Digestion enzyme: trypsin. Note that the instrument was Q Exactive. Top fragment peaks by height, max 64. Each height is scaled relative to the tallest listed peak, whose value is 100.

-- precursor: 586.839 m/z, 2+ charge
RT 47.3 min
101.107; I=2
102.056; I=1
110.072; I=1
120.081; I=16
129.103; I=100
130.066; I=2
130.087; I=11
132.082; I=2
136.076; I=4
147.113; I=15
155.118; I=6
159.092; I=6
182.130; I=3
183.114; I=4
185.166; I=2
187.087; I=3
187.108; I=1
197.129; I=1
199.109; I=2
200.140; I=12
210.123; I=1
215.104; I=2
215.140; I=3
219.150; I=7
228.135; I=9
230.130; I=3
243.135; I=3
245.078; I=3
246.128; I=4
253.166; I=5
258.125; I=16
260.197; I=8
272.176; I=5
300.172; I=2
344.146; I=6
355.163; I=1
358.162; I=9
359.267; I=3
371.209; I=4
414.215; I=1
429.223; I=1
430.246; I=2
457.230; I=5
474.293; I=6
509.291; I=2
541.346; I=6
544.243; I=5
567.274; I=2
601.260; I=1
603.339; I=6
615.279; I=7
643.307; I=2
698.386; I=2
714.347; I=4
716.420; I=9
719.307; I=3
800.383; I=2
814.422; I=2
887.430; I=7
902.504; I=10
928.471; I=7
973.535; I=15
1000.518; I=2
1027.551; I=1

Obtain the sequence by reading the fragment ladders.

Given a precursor m/z of 586.839 and a charge of 2+, the neutral mass equals 1171.663 Da.

Reading from the C-terminal end, the y series starts at water plus a proton (19.018):
y1 147.113: +128.095 = K
y2 260.197: +113.084 = L/I
y3 359.267: +99.070 = V
y4 474.293: +115.026 = D
y5 603.339: +129.046 = E
y6 716.420: +113.081 = L/I
y7 902.504: +186.084 = W
y8 973.535: +71.031 = A
From: last y ion; to: whole peptide (MH+); difference: 199.14 = a gap (could be A + K, in either order)

Series: b; read from: N-terminus; start: a proton (1.007):
b2 200.140: +199.133 = a gap (could be A + K, in either order)
b(n) 814.422: +614.282 = a gap of unknown composition
Mass difference, last b ion to MH+ minus H2O: 340.24 = a gap of unknown composition

Partial sequence: [199.133 Da]AWLEDVLK. L is written for L/I.

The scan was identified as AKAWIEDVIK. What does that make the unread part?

199.133 = AK (calculated 199.132)
Whole peptide: calculated 1171.660 Da, measured 1171.663.

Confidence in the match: 0.99
Assigned peaks: y1 +K (147.113) | y2 +I (260.197) | y3 +V (359.267) | y4 +D (474.293) | y5 +E (603.339) | y6 +I (716.420) | y7 +W (902.504) | y8 +A (973.535) | b2 +AK (200.140) | b7 (814.422) | y1-H2O (129.103) | y1-NH3 (130.087) | b2-H2O (182.130) | b2-NH3 (183.114) | b3-H2O (253.166) | int(EDV) (344.146) | int(IED) (358.162) | int(AWI) (371.209) | int(IEDV) (457.230) | int(WIED) (544.243) | Imm-K (101.107) | Imm-E (102.056) | Imm-W (159.092)